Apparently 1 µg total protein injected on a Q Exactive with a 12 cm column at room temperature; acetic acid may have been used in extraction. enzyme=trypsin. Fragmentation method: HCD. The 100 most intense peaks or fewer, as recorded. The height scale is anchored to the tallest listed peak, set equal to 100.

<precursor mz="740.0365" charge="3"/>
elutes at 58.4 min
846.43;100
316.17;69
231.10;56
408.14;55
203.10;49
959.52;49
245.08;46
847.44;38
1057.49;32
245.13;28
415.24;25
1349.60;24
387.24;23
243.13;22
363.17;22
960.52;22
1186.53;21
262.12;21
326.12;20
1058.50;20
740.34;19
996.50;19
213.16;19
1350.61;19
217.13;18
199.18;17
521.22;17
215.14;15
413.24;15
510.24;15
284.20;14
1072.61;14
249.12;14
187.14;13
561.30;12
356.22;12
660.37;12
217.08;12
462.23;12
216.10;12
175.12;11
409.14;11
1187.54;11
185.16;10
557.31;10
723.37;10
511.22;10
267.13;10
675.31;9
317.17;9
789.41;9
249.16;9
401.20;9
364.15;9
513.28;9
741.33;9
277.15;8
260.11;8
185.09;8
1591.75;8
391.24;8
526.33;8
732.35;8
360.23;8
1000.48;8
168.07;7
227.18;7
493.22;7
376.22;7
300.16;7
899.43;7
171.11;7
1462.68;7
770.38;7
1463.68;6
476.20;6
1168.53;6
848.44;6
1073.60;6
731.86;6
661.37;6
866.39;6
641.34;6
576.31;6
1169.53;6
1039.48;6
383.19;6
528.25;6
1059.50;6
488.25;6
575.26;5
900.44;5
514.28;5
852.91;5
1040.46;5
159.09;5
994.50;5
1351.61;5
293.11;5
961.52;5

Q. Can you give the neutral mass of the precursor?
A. The neutral mass is 2217.088 Da, from (m/z − 1.00728) × 3.

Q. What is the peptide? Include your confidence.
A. TELGIIELYEGTEEQHTQK
Match confidence: secure, 99%

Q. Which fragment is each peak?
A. y3 at 376.22, y4 at 513.28, y5 at 641.34, y6 at 770.38, y7 at 899.43, y8 at 1000.48, y9 at 1057.49, y10 at 1186.53, y11 at 1349.60, y11++ at 675.31, y12 at 1462.68, y12++ at 731.86, y13 at 1591.75, y14++ at 852.91, y17++ at 994.50, b2 at 231.10, b4 at 401.20, y9-H2O at 1039.48, y9-NH3 at 1040.46, y10-H2O at 1168.53, b4-H2O at 383.19, a2 at 203.10, int LGI at 284.20, int ELG at 300.16, int IIE at 356.22, int ELGI at 413.24, y4 isotope at 514.28, y7 isotope at 900.44, y9 isotope at 1058.50, y9 2nd isotope at 1059.50, y10-H2O isotope at 1169.53, y10 isotope at 1187.54, y11 isotope at 1350.61, y11 2nd isotope at 1351.61, y12 isotope at 1463.68

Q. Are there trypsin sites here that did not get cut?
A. Missed cleavages: none.

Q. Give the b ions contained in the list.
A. b2 and b4.